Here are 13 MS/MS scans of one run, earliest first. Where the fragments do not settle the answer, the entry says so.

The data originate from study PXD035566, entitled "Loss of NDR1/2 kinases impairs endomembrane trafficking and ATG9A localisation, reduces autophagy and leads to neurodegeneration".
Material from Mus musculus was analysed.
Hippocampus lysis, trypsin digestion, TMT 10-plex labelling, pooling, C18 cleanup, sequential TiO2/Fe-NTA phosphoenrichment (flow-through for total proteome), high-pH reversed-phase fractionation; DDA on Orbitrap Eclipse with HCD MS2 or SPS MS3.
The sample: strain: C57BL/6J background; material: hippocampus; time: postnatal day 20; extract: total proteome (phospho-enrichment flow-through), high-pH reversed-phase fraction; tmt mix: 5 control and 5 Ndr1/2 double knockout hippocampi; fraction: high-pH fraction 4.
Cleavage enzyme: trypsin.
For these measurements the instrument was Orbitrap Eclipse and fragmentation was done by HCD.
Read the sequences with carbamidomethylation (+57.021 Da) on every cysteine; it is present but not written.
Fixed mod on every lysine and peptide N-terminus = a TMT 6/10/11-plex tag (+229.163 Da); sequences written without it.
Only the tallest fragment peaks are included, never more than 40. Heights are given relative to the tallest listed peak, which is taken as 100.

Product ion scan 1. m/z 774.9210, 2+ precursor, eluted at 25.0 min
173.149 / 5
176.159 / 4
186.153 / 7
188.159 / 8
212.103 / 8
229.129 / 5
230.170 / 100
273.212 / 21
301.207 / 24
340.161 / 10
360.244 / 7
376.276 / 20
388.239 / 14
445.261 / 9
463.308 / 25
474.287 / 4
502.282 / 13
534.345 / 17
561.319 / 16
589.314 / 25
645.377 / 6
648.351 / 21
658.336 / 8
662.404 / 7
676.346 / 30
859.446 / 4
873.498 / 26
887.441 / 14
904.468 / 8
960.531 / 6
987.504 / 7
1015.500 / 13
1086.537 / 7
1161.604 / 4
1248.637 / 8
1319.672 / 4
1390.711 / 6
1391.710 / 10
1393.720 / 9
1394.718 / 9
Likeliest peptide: ASGGSSPNQASK - firm, 99%
Matched peaks: 376.276: y1 | 463.308: y2 | 534.345: y3 | 662.404: y4 | 873.498: y6 | 960.531: y7 | 1161.604: y10 | 1248.637: y11 | 301.207: b1 | 388.239: b2 | 445.261: b3 | 502.282: b4 | 589.314: b5 | 676.346: b6 | 887.441: b8 | 1015.500: b9 | 1086.537: b10 | 645.377: y4-17 | 658.336: b6-18 | 273.212: a1 | 360.244: a2 | 474.287: a4 | 561.319: a5 | 648.351: a6 | 859.446: a8 | 987.504: a9 | 212.103: int. PN | 340.161: int. PNQ | 230.170: whole tag

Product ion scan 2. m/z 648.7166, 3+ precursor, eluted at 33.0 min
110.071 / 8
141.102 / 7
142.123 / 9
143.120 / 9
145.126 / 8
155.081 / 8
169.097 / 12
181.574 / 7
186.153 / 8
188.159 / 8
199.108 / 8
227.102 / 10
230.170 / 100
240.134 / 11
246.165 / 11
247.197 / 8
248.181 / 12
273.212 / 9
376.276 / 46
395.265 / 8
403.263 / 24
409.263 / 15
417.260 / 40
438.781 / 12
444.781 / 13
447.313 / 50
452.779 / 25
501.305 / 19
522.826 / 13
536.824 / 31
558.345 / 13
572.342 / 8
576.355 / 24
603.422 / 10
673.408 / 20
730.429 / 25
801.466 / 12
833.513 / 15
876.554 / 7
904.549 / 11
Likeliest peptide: unidentified

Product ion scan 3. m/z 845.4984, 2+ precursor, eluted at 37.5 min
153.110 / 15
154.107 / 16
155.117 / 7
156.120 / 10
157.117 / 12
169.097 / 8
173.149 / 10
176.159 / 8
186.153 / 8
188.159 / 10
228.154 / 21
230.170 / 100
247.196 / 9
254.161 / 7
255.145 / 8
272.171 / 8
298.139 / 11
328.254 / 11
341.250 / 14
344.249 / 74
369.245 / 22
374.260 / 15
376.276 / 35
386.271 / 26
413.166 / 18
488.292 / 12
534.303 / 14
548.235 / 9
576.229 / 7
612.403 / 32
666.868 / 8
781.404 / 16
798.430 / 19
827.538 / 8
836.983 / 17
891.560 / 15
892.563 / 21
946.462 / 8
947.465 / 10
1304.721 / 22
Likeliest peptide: RPAEDYVPRK isolated at M+1 - fair, 65%
Matched peaks: 376.276: y1 | 891.560: y5 | 386.271: b1 | 798.430: b5 | 612.403: y3-17 | 781.404: b5-17 | 298.139: int. PAE | 413.166: int. PAED | 576.229: int. PAEDY | 230.170: whole tag | 892.563: y5 13C

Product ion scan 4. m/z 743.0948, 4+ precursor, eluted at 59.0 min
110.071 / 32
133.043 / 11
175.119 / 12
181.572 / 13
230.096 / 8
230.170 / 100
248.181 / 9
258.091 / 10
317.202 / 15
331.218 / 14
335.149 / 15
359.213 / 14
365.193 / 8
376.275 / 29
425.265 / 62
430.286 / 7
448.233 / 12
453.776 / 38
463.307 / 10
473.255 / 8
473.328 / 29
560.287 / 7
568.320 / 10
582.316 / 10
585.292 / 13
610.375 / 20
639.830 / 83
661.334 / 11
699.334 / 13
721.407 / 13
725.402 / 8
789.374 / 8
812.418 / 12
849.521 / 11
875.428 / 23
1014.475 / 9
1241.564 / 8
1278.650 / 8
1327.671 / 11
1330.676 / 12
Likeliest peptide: KFDGPCDPCQGSM(ox)SDLNHICR isolated at M+1 - good, 95%
Matched peaks: 175.119: y1 | 335.149: y2 | 448.233: y3 | 585.292: y4 | 699.334: y5 | 812.418: y6 | 1014.475: y8 | 849.521: b3 | 425.265: b3^2+ | 453.776: b4^2+ | 582.316: b6^2+ | 1278.650: b7 | 639.830: b7^2+ | 1241.564: y11-64 | 230.096: int. PC-28 | 258.091: int. PC | 365.193: int. LNH | 110.071: imm. H | 133.043: imm. C(cam) | 230.170: whole tag

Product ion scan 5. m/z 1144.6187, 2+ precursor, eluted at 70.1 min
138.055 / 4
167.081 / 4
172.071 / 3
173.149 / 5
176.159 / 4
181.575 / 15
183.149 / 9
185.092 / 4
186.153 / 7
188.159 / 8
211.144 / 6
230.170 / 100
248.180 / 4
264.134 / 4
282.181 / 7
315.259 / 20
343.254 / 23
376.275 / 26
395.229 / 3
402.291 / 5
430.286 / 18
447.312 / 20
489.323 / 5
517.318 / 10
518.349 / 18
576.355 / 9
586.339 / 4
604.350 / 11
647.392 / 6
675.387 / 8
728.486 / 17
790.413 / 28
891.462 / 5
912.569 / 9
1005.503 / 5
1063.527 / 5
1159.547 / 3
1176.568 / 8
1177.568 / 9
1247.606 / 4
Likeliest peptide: LSSSADTNGNAQPSPLAAK isolated at M+1 - firm, 99%
Matched peaks: 376.275: y1 | 447.312: y2 | 518.349: y3 | 728.486: y5 | 912.569: y7 | 343.254: b1 | 430.286: b2 | 517.318: b3 | 604.350: b4 | 675.387: b5 | 790.413: b6 | 891.462: b7 | 1005.503: b8 | 1176.568: b10 | 1247.606: b11 | 586.339: b4-18 | 1159.547: b10-17 | 315.259: a1 | 402.291: a2 | 489.323: a3 | 576.355: a4 | 647.392: a5 | 167.081: int. PS-18 | 172.071: int. NG | 183.149: int. PL-28 | 185.092: int. PS | 211.144: int. PL | 282.181: int. PLA | 395.229: int. PSPL | 230.170: whole tag | 1177.568: b10 13C

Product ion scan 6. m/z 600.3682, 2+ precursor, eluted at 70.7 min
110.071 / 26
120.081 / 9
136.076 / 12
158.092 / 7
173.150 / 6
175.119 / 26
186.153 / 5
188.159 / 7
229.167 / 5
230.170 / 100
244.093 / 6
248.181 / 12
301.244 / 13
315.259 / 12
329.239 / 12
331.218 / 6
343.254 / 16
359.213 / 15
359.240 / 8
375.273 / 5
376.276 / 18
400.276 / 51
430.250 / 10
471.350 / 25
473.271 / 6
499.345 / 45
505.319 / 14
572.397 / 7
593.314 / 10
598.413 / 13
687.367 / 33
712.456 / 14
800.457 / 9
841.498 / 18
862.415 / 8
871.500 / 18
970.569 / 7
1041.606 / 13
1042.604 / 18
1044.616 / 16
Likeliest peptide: VAVVNQ(deam)IAR - good, 95%
Matched peaks: 175.119: y1 | 359.240: y3 | 800.457: y7 | 871.500: y8 | 329.239: b1 | 400.276: b2 | 499.345: b3 | 598.413: b4 | 712.456: b5 | 841.498: b6 | 158.092: y1-17 | 301.244: a1 | 471.350: a3 | 230.170: whole tag

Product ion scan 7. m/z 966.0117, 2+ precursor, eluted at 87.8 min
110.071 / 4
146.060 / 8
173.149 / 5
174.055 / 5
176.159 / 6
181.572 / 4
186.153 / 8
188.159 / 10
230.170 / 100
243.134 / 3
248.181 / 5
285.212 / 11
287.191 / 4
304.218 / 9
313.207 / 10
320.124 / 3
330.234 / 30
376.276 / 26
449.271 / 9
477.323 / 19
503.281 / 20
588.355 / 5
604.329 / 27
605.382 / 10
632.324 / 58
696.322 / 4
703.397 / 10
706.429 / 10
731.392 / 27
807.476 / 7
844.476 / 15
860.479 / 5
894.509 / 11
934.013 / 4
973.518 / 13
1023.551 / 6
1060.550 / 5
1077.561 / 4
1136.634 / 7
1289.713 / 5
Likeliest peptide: M(ox)W(kyn)EVLESTTQTK - good, 90%
Matched peaks: 376.276: y1 | 477.323: y2 | 605.382: y3 | 706.429: y4 | 807.476: y5 | 894.509: y6 | 1023.551: y7 | 1136.634: y8 | 696.322: b3 | 588.355: y3-17 | 503.281: b2-64 | 632.324: b3-64 | 731.392: b4-64 | 844.476: b5-64 | 973.518: b6-64 | 1060.550: b7-64 | 934.013: precursor-64^2+ | 230.170: whole tag

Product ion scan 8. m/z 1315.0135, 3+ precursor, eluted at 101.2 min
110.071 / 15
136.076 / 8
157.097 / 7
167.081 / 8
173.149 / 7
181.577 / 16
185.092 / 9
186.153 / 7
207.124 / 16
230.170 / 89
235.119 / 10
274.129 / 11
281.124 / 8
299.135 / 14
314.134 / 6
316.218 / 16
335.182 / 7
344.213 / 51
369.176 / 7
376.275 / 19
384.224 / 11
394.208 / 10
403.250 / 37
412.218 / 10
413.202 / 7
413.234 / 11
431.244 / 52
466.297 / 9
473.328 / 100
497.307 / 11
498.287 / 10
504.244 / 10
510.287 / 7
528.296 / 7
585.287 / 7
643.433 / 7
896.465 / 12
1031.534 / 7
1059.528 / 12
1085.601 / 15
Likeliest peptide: NSPPPSSYPSVENTGGAVAGPHPGGSLLPTDEGLPK isolated at M+1 - good, 90%
Matched peaks: 376.275: y1 | 473.328: y2 | 643.433: y4 | 1085.601: y8 | 344.213: b1 | 431.244: b2 | 528.296: b3 | 896.465: b7 | 1059.528: b8 | 413.234: b2-18 | 510.287: b3-18 | 316.218: a1 | 403.250: a2 | 1031.534: a8 | 157.097: int. SP-28 | 167.081: int. SP-18 | 185.092: int. SP | 207.124: int. PH-28 | 235.119: int. PH | 299.135: int. PGGS | 314.134: int. PTD | 369.176: int. PPSS | 412.218: int. PGGSL | 413.202: int. PSVE | 110.071: imm. H | 136.076: imm. Y | 230.170: whole tag

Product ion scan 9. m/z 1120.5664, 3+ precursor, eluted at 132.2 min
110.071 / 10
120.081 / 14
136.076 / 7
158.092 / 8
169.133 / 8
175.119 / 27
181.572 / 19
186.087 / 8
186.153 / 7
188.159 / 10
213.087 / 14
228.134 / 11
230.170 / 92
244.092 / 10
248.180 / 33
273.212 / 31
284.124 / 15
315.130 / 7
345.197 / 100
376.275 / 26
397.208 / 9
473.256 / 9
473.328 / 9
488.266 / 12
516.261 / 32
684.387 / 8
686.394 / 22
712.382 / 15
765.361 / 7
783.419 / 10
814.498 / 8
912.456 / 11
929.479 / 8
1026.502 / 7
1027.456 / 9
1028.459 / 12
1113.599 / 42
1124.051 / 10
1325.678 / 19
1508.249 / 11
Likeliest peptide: N(deam)GNPVAENFRVEEFSLPDALNEGQVQVR isolated at M+1 - good, 85%
Matched peaks: 175.119: y1 | 686.394: y6 | 929.479: y8 | 1113.599: y10 | 1325.678: y12 | 345.197: b1 | 516.261: b3 | 712.382: b5 | 783.419: b6 | 912.456: b7 | 1026.502: b8 | 158.092: y1-17 | 488.266: a3 | 684.387: a5 | 186.087: int. GQ | 213.087: int. PD | 228.134: int. LN | 244.092: int. EN | 284.124: int. PDA | 315.130: int. AEN | 397.208: int. PVAE | 120.081: imm. F | 230.170: whole tag

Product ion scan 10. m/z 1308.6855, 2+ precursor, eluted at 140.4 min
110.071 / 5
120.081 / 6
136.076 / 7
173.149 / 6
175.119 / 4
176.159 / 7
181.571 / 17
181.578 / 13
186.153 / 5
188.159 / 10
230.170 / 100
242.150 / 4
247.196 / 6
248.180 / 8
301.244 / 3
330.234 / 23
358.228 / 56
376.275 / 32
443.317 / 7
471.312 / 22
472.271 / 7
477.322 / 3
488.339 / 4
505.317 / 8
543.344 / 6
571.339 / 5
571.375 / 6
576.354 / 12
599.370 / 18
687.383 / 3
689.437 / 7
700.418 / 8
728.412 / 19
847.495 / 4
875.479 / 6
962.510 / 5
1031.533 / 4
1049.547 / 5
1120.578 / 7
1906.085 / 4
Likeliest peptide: QLQEFSSAIEEYNSALAEK isolated at M+1 - firm, 99%
Matched peaks: 376.275: y1 | 505.317: y2 | 576.354: y3 | 689.437: y4 | 358.228: b1 | 471.312: b2 | 599.370: b3 | 728.412: b4 | 875.479: b5 | 962.510: b6 | 1049.547: b7 | 1120.578: b8 | 1031.533: b7-18 | 330.234: a1 | 443.317: a2 | 571.375: a3 | 700.418: a4 | 242.150: int. LQ | 120.081: imm. F | 136.076: imm. Y | 230.170: whole tag

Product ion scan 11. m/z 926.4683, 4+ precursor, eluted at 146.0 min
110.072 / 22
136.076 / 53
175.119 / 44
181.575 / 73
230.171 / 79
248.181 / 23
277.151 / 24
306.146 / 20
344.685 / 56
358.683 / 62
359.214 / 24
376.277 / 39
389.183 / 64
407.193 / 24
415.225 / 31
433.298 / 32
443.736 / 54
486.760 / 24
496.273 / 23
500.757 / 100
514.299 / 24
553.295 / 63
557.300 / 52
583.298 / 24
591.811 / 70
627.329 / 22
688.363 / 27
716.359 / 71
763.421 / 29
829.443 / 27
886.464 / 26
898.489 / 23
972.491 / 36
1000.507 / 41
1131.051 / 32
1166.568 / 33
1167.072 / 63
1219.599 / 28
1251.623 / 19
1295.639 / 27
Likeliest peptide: EHGYLGNLSAVASTEGTIEETLNEASRELPER isolated at M+1 - good, 90%
Matched peaks: 175.119: y1 | 514.299: y4 | 972.491: y17^2+ | 1131.051: y20^2+ | 1166.568: y21^2+ | 359.214: b1 | 496.273: b2 | 553.295: b3 | 277.151: b3^2+ | 716.359: b4 | 358.683: b4^2+ | 829.443: b5 | 415.225: b5^2+ | 886.464: b6 | 443.736: b6^2+ | 1000.507: b7 | 500.757: b7^2+ | 557.300: b8^2+ | 591.811: b9-18^2+ | 627.329: b10-18^2+ | 688.363: a4 | 110.072: imm. H | 136.076: imm. Y | 230.171: whole tag | 1167.072: y21^2+ 13C

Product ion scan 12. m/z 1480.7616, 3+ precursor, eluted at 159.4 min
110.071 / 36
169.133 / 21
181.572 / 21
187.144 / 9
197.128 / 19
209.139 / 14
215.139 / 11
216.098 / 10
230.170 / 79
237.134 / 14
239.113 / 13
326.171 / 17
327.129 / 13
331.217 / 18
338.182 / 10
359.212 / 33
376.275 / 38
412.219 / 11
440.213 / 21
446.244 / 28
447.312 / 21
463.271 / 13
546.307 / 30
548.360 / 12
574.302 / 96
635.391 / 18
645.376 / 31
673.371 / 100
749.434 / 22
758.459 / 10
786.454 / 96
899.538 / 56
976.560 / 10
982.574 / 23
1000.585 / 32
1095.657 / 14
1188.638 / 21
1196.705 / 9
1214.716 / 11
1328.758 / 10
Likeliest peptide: ESQVLLTLTNPVENLTHVTLLECDEGDPDNINSTAK isolated at M+2 - good, 90%
Matched peaks: 376.275: y1 | 447.312: y2 | 548.360: y3 | 635.391: y4 | 749.434: y5 | 976.560: y7 | 1188.638: y9 | 359.212: b1 | 446.244: b2 | 574.302: b3 | 673.371: b4 | 786.454: b5 | 899.538: b6 | 1000.585: b7 | 1214.716: b9 | 1328.758: b10 | 982.574: b7-18 | 1095.657: b8-18 | 1196.705: b9-18 | 331.217: a1 | 645.376: a4 | 758.459: a5 | 169.133: int. PV-28 | 187.144: int. LT-28 | 197.128: int. PV | 209.139: int. HV-28 | 215.139: int. LT | 216.098: int. SQ | 237.134: int. HV | 239.113: int. TH | 326.171: int. PVE | 327.129: int. PDN | 338.182: int. THV | 412.219: int. TNPV | 440.213: int. NPVE | 110.071: imm. H | 230.170: whole tag

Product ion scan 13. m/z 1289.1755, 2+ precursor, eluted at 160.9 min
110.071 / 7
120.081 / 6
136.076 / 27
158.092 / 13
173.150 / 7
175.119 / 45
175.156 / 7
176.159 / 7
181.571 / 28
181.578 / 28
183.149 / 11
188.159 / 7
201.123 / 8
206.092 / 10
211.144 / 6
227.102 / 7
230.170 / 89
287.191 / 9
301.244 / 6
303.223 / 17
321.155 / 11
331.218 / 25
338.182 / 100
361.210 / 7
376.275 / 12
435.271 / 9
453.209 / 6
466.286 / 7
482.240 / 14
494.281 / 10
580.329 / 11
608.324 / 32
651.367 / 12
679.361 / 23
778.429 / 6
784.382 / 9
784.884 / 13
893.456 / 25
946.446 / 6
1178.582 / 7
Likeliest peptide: TYNAVDVEGLYTLGTVVVDYR isolated at M+1 - firm, 99%
Matched peaks: 175.119: y1 | 338.182: y2 | 453.209: y3 | 331.218: b1 | 494.281: b2 | 608.324: b3 | 679.361: b4 | 778.429: b5 | 893.456: b6 | 1178.582: b9 | 158.092: y1-17 | 321.155: y2-17 | 303.223: a1 | 466.286: a2 | 580.329: a3 | 651.367: a4 | 201.123: int. TV | 136.076: imm. Y | 230.170: whole tag